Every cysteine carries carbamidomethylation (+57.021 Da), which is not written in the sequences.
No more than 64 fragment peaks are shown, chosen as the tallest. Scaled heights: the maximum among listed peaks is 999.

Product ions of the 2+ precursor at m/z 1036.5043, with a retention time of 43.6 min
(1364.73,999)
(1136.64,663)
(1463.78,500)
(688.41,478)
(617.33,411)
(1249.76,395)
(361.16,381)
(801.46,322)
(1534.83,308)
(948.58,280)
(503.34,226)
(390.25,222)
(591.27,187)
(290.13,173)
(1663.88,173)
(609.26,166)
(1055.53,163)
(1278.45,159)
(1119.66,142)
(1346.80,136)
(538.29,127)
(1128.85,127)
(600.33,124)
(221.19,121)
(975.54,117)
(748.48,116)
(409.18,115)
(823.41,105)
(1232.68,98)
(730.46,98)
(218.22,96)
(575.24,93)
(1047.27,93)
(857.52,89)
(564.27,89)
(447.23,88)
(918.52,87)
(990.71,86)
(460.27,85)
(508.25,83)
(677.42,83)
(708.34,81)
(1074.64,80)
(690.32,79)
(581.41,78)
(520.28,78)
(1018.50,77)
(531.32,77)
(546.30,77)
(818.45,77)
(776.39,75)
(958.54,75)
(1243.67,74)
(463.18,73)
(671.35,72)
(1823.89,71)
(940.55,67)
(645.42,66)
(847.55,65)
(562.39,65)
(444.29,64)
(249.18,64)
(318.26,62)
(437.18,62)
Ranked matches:
- TFCEAVDLTSFLANIGDAK (very high, 99%)
PTMs: only the fixed ones; Formula: C91H142N22O31S; Monoisotopic mass: 2070.9932 Da; Error: +0.4 ppm; Share of listed intensity explained: 70%; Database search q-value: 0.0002; Residues whose order the peaks leave open: T1-F2, T9-S10, G16-D17, A18-K19
Interpreted peaks: {"y2": 218.22, "y4": 390.25, "y5": 503.34, "y6": 617.33, "y7": 688.41, "y8": 801.46, "y9": 948.58, "y11": 1136.64, "y12": 1249.76, "y13": 1364.73, "y14": 1463.78, "y15": 1534.83, "y16": 1663.88, "y17": 1823.89, "b2": 249.18, "b3": 409.18, "b4": 538.29, "b5": 609.26, "b6": 708.34, "b7": 823.41, "y6-NH3": 600.33, "y7-NH3": 671.35, "y10-NH3": 1018.50, "y11-NH3": 1119.66, "y12-NH3": 1232.68, "y13-H2O": 1346.80, "b4-H2O": 520.28, "b5-H2O": 591.27, "b6-H2O": 690.32, "b8-H2O": 918.52, "a2": 221.19, "a5": 581.41, "a11": 1243.67}

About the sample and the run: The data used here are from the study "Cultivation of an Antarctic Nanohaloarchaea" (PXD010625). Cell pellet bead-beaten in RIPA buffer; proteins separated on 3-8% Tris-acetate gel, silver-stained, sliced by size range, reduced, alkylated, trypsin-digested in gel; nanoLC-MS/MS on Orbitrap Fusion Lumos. Conditions of this sample: run type: fraction series; organism: Candidatus Nanohaloarchaeum antarcticus with Halorubrum lacusprofundi (enrichment co-culture); material: cells (whole cell protein extract); extract: SDS-PAGE gel slice, in-gel trypsin digest; fraction: gel slice below 52 kDa. Digestion protease: trypsin. Measurements were performed with Orbitrap Fusion Lumos as the instrument. Fragments were measured at unit resolution, so match them within 0.5 m/z.